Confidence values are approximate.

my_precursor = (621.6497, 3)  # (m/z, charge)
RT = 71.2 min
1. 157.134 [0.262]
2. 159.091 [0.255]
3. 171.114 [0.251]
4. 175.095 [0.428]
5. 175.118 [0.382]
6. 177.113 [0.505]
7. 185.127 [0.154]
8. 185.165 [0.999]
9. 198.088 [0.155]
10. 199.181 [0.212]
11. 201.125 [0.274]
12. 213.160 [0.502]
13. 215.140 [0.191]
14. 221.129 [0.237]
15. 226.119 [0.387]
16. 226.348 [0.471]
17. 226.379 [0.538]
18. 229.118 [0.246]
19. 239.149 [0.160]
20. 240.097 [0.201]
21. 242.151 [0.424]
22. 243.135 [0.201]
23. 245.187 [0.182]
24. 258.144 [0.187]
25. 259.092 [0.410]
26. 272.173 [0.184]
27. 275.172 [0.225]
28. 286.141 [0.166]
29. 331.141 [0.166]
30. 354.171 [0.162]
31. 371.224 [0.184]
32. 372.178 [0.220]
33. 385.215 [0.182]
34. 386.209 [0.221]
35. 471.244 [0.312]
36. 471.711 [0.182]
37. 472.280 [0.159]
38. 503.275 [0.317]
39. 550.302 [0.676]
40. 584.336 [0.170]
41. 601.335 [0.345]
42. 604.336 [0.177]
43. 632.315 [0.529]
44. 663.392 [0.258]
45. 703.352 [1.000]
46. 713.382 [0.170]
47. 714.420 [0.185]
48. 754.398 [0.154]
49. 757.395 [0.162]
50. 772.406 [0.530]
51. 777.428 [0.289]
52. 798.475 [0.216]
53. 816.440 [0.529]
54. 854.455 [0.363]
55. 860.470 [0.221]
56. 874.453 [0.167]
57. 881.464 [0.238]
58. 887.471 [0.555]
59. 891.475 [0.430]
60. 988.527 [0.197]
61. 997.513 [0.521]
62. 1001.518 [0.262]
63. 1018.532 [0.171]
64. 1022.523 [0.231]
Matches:
1. LVEEIEQMNNLFQQK (high, 99%)
Modifications: none | Elemental formula: C81H131N21O27S | Monoisotopic mass: 1861.9244 Da | Order not fixed by the main ion series: L1-V2, F12-Q13, Q14-K15
Ions assigned:
1. 157.134 [0.262] ?
2. 159.091 [0.255] ?
3. 171.114 [0.251] ?
4. 175.095 [0.428] ?
5. 175.118 [0.382] ?
6. 177.113 [0.505] ?
7. 185.127 [0.154] ?
8. 185.165 [0.999] a2
9. 198.088 [0.155] ?
10. 199.181 [0.212] ?
11. 201.125 [0.274] ?
12. 213.160 [0.502] b2
13. 215.140 [0.191] ?
14. 221.129 [0.237] ?
15. 226.119 [0.387] ?
16. 226.348 [0.471] ?
17. 226.379 [0.538] ?
18. 229.118 [0.246] ?
19. 239.149 [0.160] ?
20. 240.097 [0.201] ?
21. 242.151 [0.424] ?
22. 243.135 [0.201] ?
23. 245.187 [0.182] ?
24. 258.144 [0.187] y2-NH3
25. 259.092 [0.410] ?
26. 272.173 [0.184] ?
27. 275.172 [0.225] y2
28. 286.141 [0.166] ?
29. 331.141 [0.166] ?
30. 354.171 [0.162] internal EEI-H2O
31. 371.224 [0.184] ?
32. 372.178 [0.220] internal EEI
33. 385.215 [0.182] ?
34. 386.209 [0.221] y3-NH3
35. 471.244 [0.312] b4
36. 471.711 [0.182] ?
37. 472.280 [0.159] ?
38. 503.275 [0.317] ?
39. 550.302 [0.676] y4
40. 584.336 [0.170] b5
41. 601.335 [0.345] ?
42. 604.336 [0.177] ?
43. 632.315 [0.529] ?
44. 663.392 [0.258] y5
45. 703.352 [1.000] ?
46. 713.382 [0.170] b6
47. 714.420 [0.185] ?
48. 754.398 [0.154] ?
49. 757.395 [0.162] ?
50. 772.406 [0.530] ?
51. 777.428 [0.289] y6
52. 798.475 [0.216] ?
53. 816.440 [0.529] ?
54. 854.455 [0.363] ?
55. 860.470 [0.221] ?
56. 874.453 [0.167] y7-NH3
57. 881.464 [0.238] ?
58. 887.471 [0.555] ?
59. 891.475 [0.430] y7
60. 988.527 [0.197] ?
61. 997.513 [0.521] ?
62. 1001.518 [0.262] ?
63. 1018.532 [0.171] ?
64. 1022.523 [0.231] y8
Probable co-eluting peptide: AVC(+57.02)MLSNTTAIAEAWAR/3 at m/z 622.31, with b2 171.114, y4 503.275, y5 632.315, y6 703.352, y7 816.440, y9 988.527

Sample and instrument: Material from Homo sapiens was analysed. Sample details: strain: MCF7; material: cells; extract: pan-14-3-3 immunoprecipitation. The protease used was trypsin. The measurements used Orbitrap Exploris 480 as the mass spectrometer and HCD for fragmentation.